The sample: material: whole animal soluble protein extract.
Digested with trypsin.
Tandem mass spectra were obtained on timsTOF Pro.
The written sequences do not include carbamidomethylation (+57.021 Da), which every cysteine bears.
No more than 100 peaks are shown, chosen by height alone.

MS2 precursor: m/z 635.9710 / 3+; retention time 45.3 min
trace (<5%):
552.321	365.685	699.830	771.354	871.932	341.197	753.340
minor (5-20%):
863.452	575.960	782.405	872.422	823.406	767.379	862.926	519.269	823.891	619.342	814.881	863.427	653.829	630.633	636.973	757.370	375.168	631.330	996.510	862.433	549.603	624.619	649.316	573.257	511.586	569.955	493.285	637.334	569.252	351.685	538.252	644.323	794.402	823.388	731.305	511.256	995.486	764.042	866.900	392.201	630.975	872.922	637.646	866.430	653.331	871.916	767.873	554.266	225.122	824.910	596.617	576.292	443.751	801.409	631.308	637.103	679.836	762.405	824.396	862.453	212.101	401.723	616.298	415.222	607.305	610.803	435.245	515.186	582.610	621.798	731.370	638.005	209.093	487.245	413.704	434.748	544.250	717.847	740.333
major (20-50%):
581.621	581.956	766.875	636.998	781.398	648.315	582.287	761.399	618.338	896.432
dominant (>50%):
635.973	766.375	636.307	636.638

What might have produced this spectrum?
YPNPEEGKETLECAIR
Reliability: confident, 99%

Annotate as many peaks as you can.
375.168 = b3 | 487.245 = y8-H2O^2+ | 511.256 = y13^3+ | 511.586 = y13^3+ iso1 | 519.269 = y4 | 573.257 = b10^2+ | 581.621 = y15^3+ | 581.956 = y15^3+ iso1 | 582.287 = y15^3+ iso2 | 635.973 = precursor^3+ | 636.307 = precursor^3+ iso1 | 636.638 = precursor^3+ iso2 | 636.973 = precursor^3+ iso3 | 644.323 = y11-H2O^2+ | 648.315 = y5 | 649.316 = y5 iso1 | 653.331 = y11^2+ | 717.847 = y12^2+ | 757.370 = y13-H2O^2+ | 761.399 = y6 | 762.405 = y6 iso1 | 766.375 = y13^2+ | 766.875 = y13^2+ iso1 | 767.379 = y13^2+ iso2 | 767.873 = y13^2+ iso3 | 814.881 = y14-NH3^2+ | 823.388 = y14^2+ | 823.891 = y14^2+ iso1 | 824.396 = y14^2+ iso2 | 862.453 = y7 | 862.926 = y15-H2O^2+ | 863.427 = y15-H2O^2+ iso1 | 871.916 = y15^2+